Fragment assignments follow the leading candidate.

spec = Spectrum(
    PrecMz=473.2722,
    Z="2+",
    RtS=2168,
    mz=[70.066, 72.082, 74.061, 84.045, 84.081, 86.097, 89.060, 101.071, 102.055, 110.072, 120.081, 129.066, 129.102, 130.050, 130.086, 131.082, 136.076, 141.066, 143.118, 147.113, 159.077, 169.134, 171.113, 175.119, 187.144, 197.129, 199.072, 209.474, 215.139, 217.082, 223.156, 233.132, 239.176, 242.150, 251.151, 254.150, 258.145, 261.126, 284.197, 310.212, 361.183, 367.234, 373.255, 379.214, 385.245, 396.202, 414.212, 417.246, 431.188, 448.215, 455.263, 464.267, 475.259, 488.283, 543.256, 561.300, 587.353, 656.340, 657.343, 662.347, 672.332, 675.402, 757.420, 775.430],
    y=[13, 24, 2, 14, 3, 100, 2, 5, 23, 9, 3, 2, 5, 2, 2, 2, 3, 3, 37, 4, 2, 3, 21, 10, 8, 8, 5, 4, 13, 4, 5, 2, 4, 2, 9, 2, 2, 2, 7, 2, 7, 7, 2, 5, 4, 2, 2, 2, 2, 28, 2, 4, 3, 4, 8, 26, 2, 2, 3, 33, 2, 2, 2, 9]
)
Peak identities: 74.061 is imm(T) | 84.045 is imm(E-H2O) | 86.097 is imm(L/I) | 102.055 is imm(E) | 143.118 is a2 | 171.113 is b2 | 175.119 is y1 | 187.144 is internal LT-CO | 197.129 is internal LT-H2O | 215.139 is internal LT | 258.145 is internal ISG | 284.197 is b3 | 361.183 is y3 | 367.234 is b4-H2O | 379.214 is y7-H2O^2 | 385.245 is b4 | 431.188 is y4-NH3 | 448.215 is y4 | 464.267 is precursor-H2O^2 | 561.300 is y5 | 662.347 is y6 | 757.420 is y7-H2O | 775.430 is y7
Call: GLLTISGER
Confidence: 0.99
Calculated mass: 944.5291 Da
Error: +0.8 ppm
Explained intensity: 70%
Backbone bonds with an ion: 6 of 8
Source protein: Hsp20/alpha crystallin family protein (ibpA1, Q0KBR3)
Position in protein: 73-81
Order not fixed by the main ion series: G1-L2, G7-E8

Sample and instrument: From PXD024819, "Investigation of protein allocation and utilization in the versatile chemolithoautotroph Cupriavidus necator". The origin of the sample is Cupriavidus necator H16. Conditions of this sample: strain: H16 (DSM 428); genome: GCA_000009285.2; material: whole cells; setting: chemostat steady state; medium: minimal medium, ammonium limitation (fructose carbon source); dilution rate: 0.25 per hour. Proteolysis: trypsin. Which instrument and fragmentation? Q Exactive HF and HCD.